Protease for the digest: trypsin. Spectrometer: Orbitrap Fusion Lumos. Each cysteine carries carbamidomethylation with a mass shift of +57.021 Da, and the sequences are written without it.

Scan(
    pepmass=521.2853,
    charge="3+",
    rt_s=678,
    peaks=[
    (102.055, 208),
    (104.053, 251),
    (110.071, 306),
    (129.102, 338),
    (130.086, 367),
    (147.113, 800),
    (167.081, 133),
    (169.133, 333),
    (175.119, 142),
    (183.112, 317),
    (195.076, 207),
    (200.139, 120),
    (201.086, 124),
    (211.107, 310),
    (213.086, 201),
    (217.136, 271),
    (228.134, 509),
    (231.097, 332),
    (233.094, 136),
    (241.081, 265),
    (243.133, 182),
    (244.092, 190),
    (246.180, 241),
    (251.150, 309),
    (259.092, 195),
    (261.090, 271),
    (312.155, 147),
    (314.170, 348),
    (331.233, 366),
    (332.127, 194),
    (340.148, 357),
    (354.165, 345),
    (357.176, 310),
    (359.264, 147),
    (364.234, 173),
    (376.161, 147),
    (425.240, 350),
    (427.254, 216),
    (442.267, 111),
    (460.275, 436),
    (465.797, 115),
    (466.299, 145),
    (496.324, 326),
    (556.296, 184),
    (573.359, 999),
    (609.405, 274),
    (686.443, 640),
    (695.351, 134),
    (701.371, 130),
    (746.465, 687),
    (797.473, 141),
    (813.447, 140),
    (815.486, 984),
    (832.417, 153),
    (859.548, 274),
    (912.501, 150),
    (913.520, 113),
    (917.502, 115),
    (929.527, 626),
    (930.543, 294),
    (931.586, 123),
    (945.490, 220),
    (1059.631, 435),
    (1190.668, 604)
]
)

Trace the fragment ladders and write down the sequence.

Precursor record: m/z 521.2853 | charge 3+ | neutral mass 1560.834 Da.

y series, reading in from the C-terminus, initial value water plus a proton (19.018):
y1 147.113: +128.095 = K
y2 246.180: +99.067 = V
y3 359.264: +113.084 = L/I
y4 496.324: +137.060 = H
y5 609.405: +113.081 = L/I
y6 746.465: +137.060 = H
y7 859.548: +113.083 = L/I
y9 1059.631: +200.083 = perhaps A + E (order unknown)
y10 1190.668: +131.037 = M
Delta (MH+ - last y): 371.17 = a gap (residues unknown)

So far the sequence reads {371.17}M{200.083}LHLHLVK, with masses in place of the unread parts. Each L may be isoleucine.

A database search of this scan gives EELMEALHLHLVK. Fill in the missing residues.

Gap 371.17 -> EEL (371.169)
Gap 200.083 -> EA (200.080)
Its calculated mass is 1560.833 Da, and the precursor gives 1560.834.

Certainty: 99%
What each peak is: [(102.055, "a1"), (104.053, "imm M"), (110.071, "imm H"), (129.102, "y1-H2O"), (130.086, "y1-NH3"), (147.113, "y1"), (231.097, "a2"), (241.081, "b2-H2O"), (246.180, "y2"), (259.092, "b2"), (314.170, "EAL internal"), (332.127, "MEA internal"), (354.165, "b3-H2O"), (359.264, "y3"), (364.234, "LHL internal"), (465.797, "y8^2"), (496.324, "y4"), (609.405, "y5"), (746.465, "y6"), (859.548, "y7"), (1059.631, "y9"), (1190.668, "y10")]